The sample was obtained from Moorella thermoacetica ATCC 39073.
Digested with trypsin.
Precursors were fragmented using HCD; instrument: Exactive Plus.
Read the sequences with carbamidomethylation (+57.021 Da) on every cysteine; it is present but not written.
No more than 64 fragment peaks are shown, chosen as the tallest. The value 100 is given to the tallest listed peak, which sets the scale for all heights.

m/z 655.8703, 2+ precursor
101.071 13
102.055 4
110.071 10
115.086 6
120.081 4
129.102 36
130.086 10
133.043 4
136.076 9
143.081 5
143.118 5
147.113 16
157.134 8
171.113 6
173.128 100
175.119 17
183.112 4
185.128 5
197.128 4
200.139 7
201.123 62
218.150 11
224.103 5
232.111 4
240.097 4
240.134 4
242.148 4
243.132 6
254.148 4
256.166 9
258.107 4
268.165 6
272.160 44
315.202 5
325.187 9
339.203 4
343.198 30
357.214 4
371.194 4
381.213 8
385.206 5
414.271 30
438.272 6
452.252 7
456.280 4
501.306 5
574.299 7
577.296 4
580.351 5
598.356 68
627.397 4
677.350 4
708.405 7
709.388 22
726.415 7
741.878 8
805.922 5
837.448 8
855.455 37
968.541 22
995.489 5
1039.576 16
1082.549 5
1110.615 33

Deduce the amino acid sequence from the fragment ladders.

The precursor ion at m/z 655.8703 carries charge 2+, so its neutral mass is 1309.726 Da.

y ions, from the C-terminus, starting at water plus a proton (19.018):
y1 147.113: +128.095 = K
y2 218.150: +71.037 = A
y4 414.271: +196.121 = a mass that would fit P + V
y5 501.306: +87.035 = S
y6 598.356: +97.050 = P
y7 726.415: +128.059 = Q
y8 855.455: +129.040 = E
y9 968.541: +113.086 = L/I
y10 1039.576: +71.035 = A
y11 1110.615: +71.039 = A
Delta mass, final y ion to intact peptide (MH+): 200.12 = a mass that would fit L/I + S, or T + V

Here is the b series, read from the N-terminus and starting from a proton (1.007):
b2 201.123: +200.116 = a mass that would fit L/I + S, or T + V
b3 272.160: +71.037 = A
b4 343.198: +71.038 = A
b5 456.280: +113.082 = L/I

Together the steps give (200.116 Da)AALEQPS(196.121 Da)AK, with each open stretch written as its mass. I and L are not distinguished.

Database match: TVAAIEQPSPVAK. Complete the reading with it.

TV accounts for the 200.116 gap (calc. 200.116).
PV accounts for the 196.121 gap (calc. 196.121).
Calculated mass 1309.724 Da; observed 1309.726 Da.

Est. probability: 99%
Assignments:
147.11 y1
218.15 y2
414.27 y4
501.31 y5
598.36 y6
726.42 y7
855.46 y8
968.54 y9
1039.58 y10
1110.62 y11
201.12 b2
272.16 b3
343.20 b4
456.28 b5
129.10 y1-H2O
130.09 y1-NH3
200.14 y2-H2O
580.35 y6-H2O
708.41 y7-H2O
709.39 y7-NH3
837.45 y8-H2O
183.11 b2-H2O
254.15 b3-H2O
325.19 b4-H2O
438.27 b5-H2O
173.13 a2
315.20 a4
115.09 AA-CO internal
143.08 AA internal
143.12 VA-CO internal
157.13 AI-CO internal
171.11 VA internal
185.13 AI internal
197.13 PV internal
240.10 EQ-H2O internal
242.15 VAA internal
243.13 IE internal
256.17 AAI internal
258.11 EQ internal
268.17 PVA internal
371.19 IEQ internal
381.21 PSPV internal
385.21 AAIE internal
452.25 PSPVA internal
101.07 immonium Q
102.06 immonium E